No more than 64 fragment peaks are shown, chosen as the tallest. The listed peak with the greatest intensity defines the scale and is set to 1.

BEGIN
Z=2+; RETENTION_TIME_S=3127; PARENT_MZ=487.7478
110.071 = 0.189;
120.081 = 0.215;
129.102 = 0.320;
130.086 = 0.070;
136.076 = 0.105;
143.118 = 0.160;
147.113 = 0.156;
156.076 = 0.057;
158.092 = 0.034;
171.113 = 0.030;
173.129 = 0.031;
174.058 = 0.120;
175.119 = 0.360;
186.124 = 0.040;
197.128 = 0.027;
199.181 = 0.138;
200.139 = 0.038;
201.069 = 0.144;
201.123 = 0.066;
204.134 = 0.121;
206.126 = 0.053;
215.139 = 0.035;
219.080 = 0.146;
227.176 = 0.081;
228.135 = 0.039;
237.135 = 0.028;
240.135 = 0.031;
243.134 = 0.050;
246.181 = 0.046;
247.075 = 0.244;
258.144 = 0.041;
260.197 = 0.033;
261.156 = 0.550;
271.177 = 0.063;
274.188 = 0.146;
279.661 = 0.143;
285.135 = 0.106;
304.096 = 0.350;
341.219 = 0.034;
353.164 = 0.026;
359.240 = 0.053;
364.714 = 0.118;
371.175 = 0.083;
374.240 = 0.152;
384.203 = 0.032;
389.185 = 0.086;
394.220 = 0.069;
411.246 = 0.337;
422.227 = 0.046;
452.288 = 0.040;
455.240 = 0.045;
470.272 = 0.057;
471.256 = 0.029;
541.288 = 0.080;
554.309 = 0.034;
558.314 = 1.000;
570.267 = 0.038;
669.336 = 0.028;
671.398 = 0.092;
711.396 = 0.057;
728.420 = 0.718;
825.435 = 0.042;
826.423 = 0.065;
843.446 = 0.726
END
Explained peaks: y1 = 175.119 | y2 = 274.188 | y3 = 411.246 | y4 = 558.314 | y4²⁺ = 279.661 | y5 = 671.398 | y6 = 728.420 | y6²⁺ = 364.714 | y7 = 843.446 | y7²⁺ = 422.227 | b2 = 247.075 | b3 = 304.096 | y1-NH3 = 158.092 | y3-NH3 = 394.220 | y4-NH3 = 541.288 | y6-NH3 = 711.396 | y7-H2O = 825.435 | y7-NH3 = 826.423 | a2 = 219.080 | int. GI-CO = 143.118 | int. GI = 171.113 | int. HV = 237.135 | int. FH = 285.135 | int. FHV = 384.203 | int. GIFH = 455.240 | imm. H = 110.071 | imm. F = 120.081
Match: MDGIFHVR
ID confidence: very strong
Modified residues: none
Elemental formula: C43H67N13O11S
Monoisotopic mass: 973.4804 Da
Mass error: +0.7 ppm
Matched intensity: 64%
Bond coverage: 7 of 7
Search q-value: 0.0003
Neutral mass: 973.481 Da

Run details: Enzyme used for proteolysis: trypsin. Acquisition details: instrument Orbitrap Exploris 480, fragmentation HCD.